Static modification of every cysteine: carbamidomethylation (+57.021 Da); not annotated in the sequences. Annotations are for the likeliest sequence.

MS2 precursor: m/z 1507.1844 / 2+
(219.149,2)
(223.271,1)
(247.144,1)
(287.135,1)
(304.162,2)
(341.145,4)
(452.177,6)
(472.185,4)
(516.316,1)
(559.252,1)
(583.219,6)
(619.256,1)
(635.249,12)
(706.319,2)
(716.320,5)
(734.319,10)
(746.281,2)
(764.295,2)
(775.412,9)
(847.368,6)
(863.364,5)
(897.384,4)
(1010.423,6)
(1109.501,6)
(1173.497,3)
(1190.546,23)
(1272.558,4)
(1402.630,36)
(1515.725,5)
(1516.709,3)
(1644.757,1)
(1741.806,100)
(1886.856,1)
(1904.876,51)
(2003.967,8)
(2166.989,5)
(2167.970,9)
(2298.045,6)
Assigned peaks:
- y16, 1741.806
- y17, 1904.876
- y13, 1402.630
- y11, 1190.546
- internal PDGAMY, 635.249
- y6, 775.412
- b10, 1109.501
- b8, 847.368
- b9, 1010.423
- y20, 2298.045
- y19, 2166.989
- b7, 716.320
- y14, 1515.725
- internal PDGAM, 472.185
- b11, 1272.558
- internal PDGA, 341.145
- y2, 304.162
- a2, 219.149
- b2, 247.144
- y4, 516.316
- y15, 1644.757
- y17-H2O, 1886.856
- y2-NH3, 287.135
Likeliest peptide: FVEPDGAMYVYPELPDGGGEDMQLVER 0.99
Mods: none
Molecular formula: C133H197N31O45S2
Calculated monoisotopic mass: 3012.3521 Da
Precursor error: +0.7 ppm
Backbone bonds with an ion: 13 of 26
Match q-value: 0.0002
Organism: Nitrososphaera viennensis
Neutral mass: 3012.354 Da

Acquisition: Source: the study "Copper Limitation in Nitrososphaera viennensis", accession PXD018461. The sample analysed here came from Nitrososphaera viennensis EN76. The sample: strain: EN76; material: cells; treatment: copper limitation (TETA chelator); time: 13 days; extract: TRIzol protein extract. enzyme=trypsin. Which instrument? Q Exactive Plus. Note that fragments of known charge are reported as if singly charged.